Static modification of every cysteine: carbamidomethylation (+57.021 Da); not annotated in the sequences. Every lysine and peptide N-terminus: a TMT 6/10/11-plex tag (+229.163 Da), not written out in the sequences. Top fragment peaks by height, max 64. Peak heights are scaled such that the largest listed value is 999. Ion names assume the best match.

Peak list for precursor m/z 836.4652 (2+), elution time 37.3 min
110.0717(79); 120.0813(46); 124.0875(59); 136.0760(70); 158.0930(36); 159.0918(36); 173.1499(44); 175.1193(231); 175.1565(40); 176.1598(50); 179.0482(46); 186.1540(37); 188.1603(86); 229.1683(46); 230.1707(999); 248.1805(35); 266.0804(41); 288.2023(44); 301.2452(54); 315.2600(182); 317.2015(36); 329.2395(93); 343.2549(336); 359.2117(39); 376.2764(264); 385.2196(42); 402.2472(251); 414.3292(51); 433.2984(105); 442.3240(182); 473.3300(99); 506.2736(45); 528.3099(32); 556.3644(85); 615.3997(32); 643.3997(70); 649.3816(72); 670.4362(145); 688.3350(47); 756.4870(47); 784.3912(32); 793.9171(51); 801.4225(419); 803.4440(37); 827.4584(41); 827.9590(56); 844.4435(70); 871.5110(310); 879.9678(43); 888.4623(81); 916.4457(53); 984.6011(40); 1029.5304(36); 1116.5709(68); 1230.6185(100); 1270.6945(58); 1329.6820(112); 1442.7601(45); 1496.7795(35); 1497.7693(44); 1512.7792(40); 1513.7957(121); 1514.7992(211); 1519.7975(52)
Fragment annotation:
175.1193 y1 +R
288.2023 y2 +I
402.2472 y3 +N
688.3350 y6 +GND
801.4225 y7 +I
916.4457 y8 +D
1029.5304 y9 +L
1116.5709 y10 +S
1230.6185 y11 +N
1329.6820 y12 +V
343.2549 b1 +L
442.3240 b2 +V
556.3644 b3 +N
643.3997 b4 +S
756.4870 b5 +L
871.5110 b6 +D
984.6011 b7 +I
1270.6945 b10 +GND
158.0930 y1-NH3
385.2196 y3-NH3
784.3912 y7-NH3
506.2736 y9-H2O(2+)
315.2600 a1
414.3292 a2
827.4584 p-H2O(2+)
827.9590 p-NH3(2+)
230.1707 intact tag
Candidate sequences:
1. LVNSLDIGNDNIR (near certain)
PTMs: only the fixed ones | Molecular formula: C68[13C]4H123N20[15N]O24 | Calculated mass: 1670.9154 Da | Bond coverage: 10 of 12 | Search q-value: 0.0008 | Protein match: Collagen alpha-3(VI) chain (COL6A3, P12111) | Location: 665-677 | Precursor neutral mass: 1670.916 Da | Termini: one end was not made by the enzyme

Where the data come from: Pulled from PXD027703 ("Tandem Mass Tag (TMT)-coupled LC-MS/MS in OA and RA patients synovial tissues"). Taxonomy: Homo sapiens. Sample conditions: run type: fraction series; material: synovial tissue; mixed groups: rheumatoid arthritis pools and osteoarthritis pools; extract: high pH reversed-phase peptide fraction. Digest: trypsin. For these measurements the instrument was Q Exactive and fragmentation was done by HCD.